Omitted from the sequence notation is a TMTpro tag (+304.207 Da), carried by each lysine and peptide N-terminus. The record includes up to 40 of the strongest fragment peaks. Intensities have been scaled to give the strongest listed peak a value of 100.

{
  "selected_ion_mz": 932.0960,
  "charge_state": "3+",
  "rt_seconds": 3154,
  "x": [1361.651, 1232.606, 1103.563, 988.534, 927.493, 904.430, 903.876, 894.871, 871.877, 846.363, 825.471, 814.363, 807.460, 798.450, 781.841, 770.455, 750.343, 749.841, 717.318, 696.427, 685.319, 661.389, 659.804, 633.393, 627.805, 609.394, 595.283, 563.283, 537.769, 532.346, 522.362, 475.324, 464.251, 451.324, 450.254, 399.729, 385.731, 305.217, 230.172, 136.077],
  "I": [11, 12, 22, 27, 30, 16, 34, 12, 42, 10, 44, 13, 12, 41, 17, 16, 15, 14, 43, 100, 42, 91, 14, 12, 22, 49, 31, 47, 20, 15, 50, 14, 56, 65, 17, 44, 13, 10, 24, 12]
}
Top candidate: GLGEHEM(+15.99)DEDEEDYESSAK (almost certain)
PTMs: oxidation on M7; Calculated mass: 2793.2420 Da; Precursor mass error: +8.6 ppm; Explained intensity: 78%; Source protein: Leucyl-cystinyl aminopeptidase (Lnpep, Q8C129)
Identified fragments: 136.077 imm Y, 305.217 whole tag, 399.729 b5^2+, 451.324 y1, 464.251 b6^2+, 475.324 b2, 522.362 y2, 532.346 b3, 537.769 b7^2+, 595.283 b8^2+, 609.394 y3, 633.393 a4, 659.804 b9^2+, 661.389 b4, 696.427 y4, 717.318 b10^2+, 770.455 a5, 781.841 b11^2+, 798.450 b5, 807.460 y5-H2O, 825.471 y5, 846.363 b12^2+, 894.871 b13-H2O^2+, 903.876 b13^2+, 927.493 b6, 988.534 y6, 1103.563 y7, 1232.606 y8, 1361.651 y9

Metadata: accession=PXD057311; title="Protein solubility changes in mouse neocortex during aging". Taxonomy: Mus musculus. Enzymatic digestion was performed using trypsin. For these measurements the instrument was Orbitrap Exploris 480 and fragmentation was done by HCD.